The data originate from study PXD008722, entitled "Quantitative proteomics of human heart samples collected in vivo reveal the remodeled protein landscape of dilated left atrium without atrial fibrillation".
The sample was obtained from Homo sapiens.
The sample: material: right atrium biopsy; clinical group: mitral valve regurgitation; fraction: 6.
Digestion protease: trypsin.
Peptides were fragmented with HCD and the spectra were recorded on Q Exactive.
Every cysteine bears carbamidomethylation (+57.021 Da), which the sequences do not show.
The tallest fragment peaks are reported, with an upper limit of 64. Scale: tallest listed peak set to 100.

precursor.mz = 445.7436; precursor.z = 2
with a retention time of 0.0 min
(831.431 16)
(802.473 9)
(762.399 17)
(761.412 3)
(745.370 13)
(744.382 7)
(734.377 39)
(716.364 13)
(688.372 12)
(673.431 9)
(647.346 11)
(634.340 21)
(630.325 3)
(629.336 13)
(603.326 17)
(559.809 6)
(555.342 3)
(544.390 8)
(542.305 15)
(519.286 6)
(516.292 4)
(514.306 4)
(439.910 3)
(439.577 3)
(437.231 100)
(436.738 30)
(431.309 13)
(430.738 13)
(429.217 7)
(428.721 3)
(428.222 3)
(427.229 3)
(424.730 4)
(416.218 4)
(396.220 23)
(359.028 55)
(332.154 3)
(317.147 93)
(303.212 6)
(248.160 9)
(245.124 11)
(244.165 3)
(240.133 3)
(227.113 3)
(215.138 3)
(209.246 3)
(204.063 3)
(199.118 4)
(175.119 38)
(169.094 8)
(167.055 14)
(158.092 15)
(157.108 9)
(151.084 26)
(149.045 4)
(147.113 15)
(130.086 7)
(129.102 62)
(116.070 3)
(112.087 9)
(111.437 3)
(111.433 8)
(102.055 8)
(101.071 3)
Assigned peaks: y1 +R 175.119, y5 519.286, y6 +Q 647.346, y7 +S 734.377, b4 429.217, b5 +L 542.305, b6 +S 629.336, b7 +S 716.364, y1-H2O 157.108, y1-NH3 158.092, y2-NH3 245.124, y3-NH3 332.154, y6-NH3 630.325, b2-NH3 227.113, a5 514.306, a7 688.372, p-H2O 2+ 436.738, p-NH3 2+ 437.231, immonium Q 101.071, immonium R-NH3 112.087
Putative IDs:
  RSQGLSSR, probability 0.99
Mods: none
Formula: C34H63N15O13
Precursor mass error: -0.4 ppm
From protein: GRAM domain-containing protein 4 (GRAMD4, Q6IC98)
Protein's organism: Homo sapiens
Order not shown by the fragments: none